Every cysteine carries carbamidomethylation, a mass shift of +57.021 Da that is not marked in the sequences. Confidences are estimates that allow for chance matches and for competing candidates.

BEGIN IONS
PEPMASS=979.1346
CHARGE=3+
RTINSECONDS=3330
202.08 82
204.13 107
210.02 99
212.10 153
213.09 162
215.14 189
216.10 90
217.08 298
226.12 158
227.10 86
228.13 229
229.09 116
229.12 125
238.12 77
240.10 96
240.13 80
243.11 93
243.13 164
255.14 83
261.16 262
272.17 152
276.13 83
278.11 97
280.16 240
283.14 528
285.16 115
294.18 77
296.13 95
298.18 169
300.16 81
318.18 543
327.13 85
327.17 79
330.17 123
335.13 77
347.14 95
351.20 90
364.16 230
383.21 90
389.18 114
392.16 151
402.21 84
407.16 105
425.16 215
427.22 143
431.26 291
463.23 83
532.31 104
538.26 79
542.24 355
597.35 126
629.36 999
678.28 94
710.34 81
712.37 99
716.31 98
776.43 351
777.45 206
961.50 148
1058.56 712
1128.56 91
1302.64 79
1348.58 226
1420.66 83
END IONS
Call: GGGGYVGNAYSNAPAPSIEDPGQFPTLGGGK
Est. probability: 90%
Elemental formula: C129H191N35O44; Explained intensity: 57%; Bond coverage: 12 of 30; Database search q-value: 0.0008; Observed mass: 2934.382 Da
Fragment assignments: 204.13 y2+ | 228.13 int. LGG | 229.09 b4+ | 240.13 int. APA | 243.11 int. GNA | 261.16 y3+ | 278.11 int. GGY | 280.16 int. PSI-H2O | 283.14 int. NAP | 285.16 int. LGGG | 298.18 int. PSI | 318.18 y4+ | 330.17 int. SIE | 335.13 int. GGGY | 364.16 a5+ | 392.16 b5+ | 427.22 int. PSIE | 431.26 y5+ | 532.31 y6+ | 629.36 y7+ | 716.31 b9-NH3+ | 776.43 y8+ | 961.50 y10+ | 1058.56 y11+ | 1128.56 y23-H2O++ | 1302.64 y13+

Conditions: Digestion enzyme: trypsin. Note that fragmentation was by HCD.